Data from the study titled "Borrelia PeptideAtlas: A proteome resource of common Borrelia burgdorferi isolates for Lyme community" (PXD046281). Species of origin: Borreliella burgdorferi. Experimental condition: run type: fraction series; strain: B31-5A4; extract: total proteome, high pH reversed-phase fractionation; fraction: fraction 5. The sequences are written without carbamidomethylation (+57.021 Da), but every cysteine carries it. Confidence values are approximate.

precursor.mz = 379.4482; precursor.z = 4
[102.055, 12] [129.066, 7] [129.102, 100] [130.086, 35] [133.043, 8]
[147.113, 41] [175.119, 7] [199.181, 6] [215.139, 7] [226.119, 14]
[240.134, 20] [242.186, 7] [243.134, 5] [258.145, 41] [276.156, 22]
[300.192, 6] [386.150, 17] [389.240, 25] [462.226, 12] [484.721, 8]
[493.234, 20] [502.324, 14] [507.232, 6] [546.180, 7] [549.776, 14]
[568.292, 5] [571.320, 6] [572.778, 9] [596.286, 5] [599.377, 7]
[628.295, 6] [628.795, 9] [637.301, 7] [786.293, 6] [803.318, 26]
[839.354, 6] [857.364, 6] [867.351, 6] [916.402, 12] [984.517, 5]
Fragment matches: no ion series assigned
Candidates, best first: no peptide assigned
Observed mass: 1513.764 Da